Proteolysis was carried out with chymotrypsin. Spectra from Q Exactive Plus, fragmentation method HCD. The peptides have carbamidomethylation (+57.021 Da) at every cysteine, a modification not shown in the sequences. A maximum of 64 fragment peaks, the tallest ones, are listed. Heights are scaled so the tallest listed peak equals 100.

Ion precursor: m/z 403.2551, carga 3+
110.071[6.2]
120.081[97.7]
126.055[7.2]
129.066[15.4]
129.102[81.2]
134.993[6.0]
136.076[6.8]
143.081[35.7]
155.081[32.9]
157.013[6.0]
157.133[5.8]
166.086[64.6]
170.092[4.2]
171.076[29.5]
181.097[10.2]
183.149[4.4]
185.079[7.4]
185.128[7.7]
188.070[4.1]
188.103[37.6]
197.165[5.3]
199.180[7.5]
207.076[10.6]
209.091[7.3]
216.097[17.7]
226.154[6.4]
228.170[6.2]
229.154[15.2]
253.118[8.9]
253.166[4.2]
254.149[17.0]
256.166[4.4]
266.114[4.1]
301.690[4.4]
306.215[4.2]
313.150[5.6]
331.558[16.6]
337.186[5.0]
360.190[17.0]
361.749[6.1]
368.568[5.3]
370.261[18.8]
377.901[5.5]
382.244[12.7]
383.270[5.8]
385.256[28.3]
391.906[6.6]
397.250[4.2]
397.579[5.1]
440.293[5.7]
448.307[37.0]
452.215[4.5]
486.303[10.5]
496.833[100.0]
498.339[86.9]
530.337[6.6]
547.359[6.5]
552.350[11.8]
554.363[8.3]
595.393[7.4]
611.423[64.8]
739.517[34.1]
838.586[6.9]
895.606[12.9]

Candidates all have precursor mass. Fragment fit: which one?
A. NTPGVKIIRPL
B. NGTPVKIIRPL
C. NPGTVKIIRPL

A, peptide NTPGVKIIRPL. Matched b and y fragment ions: 14 for A, 9 for B and 9 for C.

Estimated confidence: 99%
Peak labels:
155.081 → internal-PG
188.103 → a2+
216.097 → b2+
228.170 → internal-VK
229.154 → y2+
254.149 → internal-PGV
306.215 → y5++
313.150 → b3+
331.558 → y9+++
361.749 → y6-NH3++
370.261 → y6++
382.244 → internal-PGVK
385.256 → y3+
397.250 → precursor-H2O+++
397.579 → precursor-NH3+++
448.307 → y8++
452.215 → b5-NH3+
496.833 → y9++
498.339 → y4+
547.359 → y10++
611.423 → y5+
739.517 → y6+
838.586 → y7+
895.606 → y8+